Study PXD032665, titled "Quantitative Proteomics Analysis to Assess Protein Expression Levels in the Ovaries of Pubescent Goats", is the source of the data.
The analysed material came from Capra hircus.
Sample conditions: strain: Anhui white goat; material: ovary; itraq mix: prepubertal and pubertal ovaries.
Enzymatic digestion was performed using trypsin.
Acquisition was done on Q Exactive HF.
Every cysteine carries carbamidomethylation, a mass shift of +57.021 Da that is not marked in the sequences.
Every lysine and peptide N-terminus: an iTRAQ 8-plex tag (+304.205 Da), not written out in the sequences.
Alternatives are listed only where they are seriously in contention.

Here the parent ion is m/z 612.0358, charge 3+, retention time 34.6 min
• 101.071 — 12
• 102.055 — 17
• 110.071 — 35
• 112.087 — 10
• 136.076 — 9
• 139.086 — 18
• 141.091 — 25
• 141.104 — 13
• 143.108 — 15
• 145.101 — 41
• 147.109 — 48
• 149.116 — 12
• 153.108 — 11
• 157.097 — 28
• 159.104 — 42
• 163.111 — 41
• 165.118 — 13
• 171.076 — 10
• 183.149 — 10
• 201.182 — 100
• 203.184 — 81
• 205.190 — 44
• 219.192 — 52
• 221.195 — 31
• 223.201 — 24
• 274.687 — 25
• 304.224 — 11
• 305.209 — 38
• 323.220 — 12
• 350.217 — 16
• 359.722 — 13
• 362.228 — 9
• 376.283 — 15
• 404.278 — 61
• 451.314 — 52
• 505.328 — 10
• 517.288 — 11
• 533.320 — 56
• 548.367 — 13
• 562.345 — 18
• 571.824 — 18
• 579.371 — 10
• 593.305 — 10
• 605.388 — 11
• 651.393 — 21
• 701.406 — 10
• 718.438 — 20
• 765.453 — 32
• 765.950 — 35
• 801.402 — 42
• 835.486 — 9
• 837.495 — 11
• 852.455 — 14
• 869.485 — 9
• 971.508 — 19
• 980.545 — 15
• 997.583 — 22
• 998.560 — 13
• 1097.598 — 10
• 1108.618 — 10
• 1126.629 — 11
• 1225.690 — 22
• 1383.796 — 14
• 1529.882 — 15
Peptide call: VEPLRNELQK
Reliability: secure, 98%
Molecular formula: C67[13C]14H140N22[15N]2O23
Intensity explained: 23%
Cleavages seen: 5 of 9
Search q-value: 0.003
Neutral mass: 1833.086 Da
Residues whose order the peaks leave open: P3-E7
Labelled peaks: {"imm(Q)": 101.071, "imm(E)": 102.055, "imm(R-NH3)": 112.087, "whole tag": 305.209, "a1": 376.283, "b1": 404.278, "y1": 451.314, "a2": 505.328, "b2": 533.320, "y2-NH3": 562.345, "b7++": 571.824, "y2": 579.371, "y8++": 651.393, "b9": 1383.796}